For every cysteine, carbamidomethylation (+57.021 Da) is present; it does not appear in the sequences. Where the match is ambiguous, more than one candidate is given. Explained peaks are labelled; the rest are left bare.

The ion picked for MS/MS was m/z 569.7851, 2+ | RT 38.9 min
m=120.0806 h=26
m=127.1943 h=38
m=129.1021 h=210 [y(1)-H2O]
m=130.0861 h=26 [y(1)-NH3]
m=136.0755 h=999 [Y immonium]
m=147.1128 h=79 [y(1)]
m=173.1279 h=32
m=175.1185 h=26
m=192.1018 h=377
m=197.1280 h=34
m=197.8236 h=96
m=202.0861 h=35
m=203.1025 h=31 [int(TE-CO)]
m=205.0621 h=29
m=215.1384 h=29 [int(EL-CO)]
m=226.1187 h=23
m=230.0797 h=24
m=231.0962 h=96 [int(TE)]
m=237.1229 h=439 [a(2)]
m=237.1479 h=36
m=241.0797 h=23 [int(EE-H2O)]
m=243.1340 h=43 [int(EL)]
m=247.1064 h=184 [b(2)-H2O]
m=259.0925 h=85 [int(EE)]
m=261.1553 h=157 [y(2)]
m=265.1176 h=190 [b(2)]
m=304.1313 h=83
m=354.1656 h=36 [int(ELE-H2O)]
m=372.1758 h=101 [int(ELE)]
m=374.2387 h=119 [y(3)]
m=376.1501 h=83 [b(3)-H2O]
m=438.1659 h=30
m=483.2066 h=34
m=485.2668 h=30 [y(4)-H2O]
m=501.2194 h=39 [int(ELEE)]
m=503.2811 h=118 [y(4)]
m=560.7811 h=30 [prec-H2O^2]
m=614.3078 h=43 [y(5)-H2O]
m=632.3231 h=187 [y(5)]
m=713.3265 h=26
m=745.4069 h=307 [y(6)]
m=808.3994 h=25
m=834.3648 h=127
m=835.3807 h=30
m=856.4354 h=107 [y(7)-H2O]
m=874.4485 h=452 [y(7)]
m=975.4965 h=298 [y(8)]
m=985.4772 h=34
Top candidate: YTELEELNK
Probability correct: 99%
Modified residues: none | Elemental formula: C50H79N11O19 | Bonds covered: 8 of 8 | Organism: Stylophora pistillata | Order taken from the database: none

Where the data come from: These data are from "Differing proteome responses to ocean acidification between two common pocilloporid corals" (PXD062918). Sample from Stylophora pistillata. The study asks how two pocilloporid corals, Stylophora pistillata and Pocillopora damicornis, adjust their proteomes to ocean acidification. Colonies were kept for about two months in seawater at control (~480 ppm), moderate (~940 ppm) or high (~2800 ppm) pCO2, and whole-body tissue was analysed by label-free quantitative proteomics with three or more replicates per species and treatment. Sample conditions: material: whole body tissue; treatment: seawater pCO2 ~480 ppm (control); time: 62 days; medium: seawater at 28 C; method: Q Exactive HF, label-free. Digestion: trypsin. Fragmented using HCD.